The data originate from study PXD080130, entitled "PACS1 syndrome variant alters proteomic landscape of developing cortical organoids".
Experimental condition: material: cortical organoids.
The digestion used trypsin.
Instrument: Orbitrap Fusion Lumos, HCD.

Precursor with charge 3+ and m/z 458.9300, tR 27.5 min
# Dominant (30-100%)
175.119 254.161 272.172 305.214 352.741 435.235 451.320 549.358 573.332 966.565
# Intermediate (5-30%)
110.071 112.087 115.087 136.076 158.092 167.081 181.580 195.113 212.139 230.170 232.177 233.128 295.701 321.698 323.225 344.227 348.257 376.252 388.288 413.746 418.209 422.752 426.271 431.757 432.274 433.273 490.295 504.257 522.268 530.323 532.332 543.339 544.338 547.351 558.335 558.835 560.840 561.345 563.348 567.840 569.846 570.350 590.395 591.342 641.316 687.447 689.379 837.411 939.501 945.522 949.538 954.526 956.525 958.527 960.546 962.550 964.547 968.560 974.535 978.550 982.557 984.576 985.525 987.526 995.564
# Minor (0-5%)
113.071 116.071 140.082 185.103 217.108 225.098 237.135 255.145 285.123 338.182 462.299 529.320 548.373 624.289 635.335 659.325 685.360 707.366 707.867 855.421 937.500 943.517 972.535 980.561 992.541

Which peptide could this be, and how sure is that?
[+304.2071]-AGGT[+79.9663]PRK[+304.2071]
Estimated confidence: high

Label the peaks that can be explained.
112.087 (R-17 immonium), 295.701 (y2-17^2), 305.214 (intact tag), 344.227 (y3-17^2), 348.257 (a1), 352.741 (y3^2), 376.252 (b1), 413.746 (b6-98^2), 426.271 (precursor-98^3), 433.273 (b2), 451.320 (y1), 462.299 (a3), 490.295 (b3), 573.332 (b4-98), 590.395 (y2-17), 687.447 (y3-17)

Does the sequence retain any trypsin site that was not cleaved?
1 missed: after R6.

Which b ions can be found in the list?
b1, b2 and b3.

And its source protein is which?
Histone H1.2 (H1-2, P16403), residues 28 to 34.